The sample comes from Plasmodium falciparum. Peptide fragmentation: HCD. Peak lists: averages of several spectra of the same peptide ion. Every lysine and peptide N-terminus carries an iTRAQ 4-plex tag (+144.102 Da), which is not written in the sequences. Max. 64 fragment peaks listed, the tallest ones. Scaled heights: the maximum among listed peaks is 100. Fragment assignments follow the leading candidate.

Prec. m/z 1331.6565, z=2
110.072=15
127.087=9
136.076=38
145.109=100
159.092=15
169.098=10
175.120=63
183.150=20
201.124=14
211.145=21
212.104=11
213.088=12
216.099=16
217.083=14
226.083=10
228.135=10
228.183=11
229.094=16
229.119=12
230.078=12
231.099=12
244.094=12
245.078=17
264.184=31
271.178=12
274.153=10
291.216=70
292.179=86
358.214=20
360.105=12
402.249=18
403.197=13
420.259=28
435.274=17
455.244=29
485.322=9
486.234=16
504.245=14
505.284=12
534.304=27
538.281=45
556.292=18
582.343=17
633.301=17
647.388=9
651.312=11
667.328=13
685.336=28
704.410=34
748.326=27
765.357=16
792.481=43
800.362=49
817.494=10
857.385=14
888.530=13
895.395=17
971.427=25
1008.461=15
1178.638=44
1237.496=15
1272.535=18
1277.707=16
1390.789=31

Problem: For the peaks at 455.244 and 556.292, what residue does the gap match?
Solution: Taking the difference yields 101.048, in agreement with threonine (T), residue mass 101.048.

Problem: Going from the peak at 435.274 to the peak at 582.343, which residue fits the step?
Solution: The observed gap, 147.069, agrees with the residue mass of phenylalanine (F), 147.068.

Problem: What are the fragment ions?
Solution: 145.109 [tag ion], 292.179 [b1], 175.120 [y1], 800.362 [b5], 538.281 [b3-H2O], 1178.638 [y10], 792.481 [y6], 136.076 [immonium Y], 1390.789 [y12], 264.184 [a1], 455.244 [b2], 685.336 [b4], 971.427 [b7], 211.145 [internal-PI], 183.150 [internal-PI-CO], 358.214 [internal-PIF], 556.292 [b3], 1272.535 [b9], 435.274 [y3], 245.078 [internal-ED], 582.343 [y4], 1277.707 [y11], 216.099 [internal-NT], 229.094 [internal-NN], 159.092 [immonium W], 857.385 [b6], 201.124 [internal-DL-CO], 217.083 [internal-ED-CO], 667.328 [b4-H2O], 271.178 [y2-NH3], 505.284 [internal-PIFF], 229.119 [internal-DL], 213.088 [internal-TE-H2O], 231.099 [internal-TE]

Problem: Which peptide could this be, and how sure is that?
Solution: FYTEDGNWDLVGNNTPIFFIR [confident]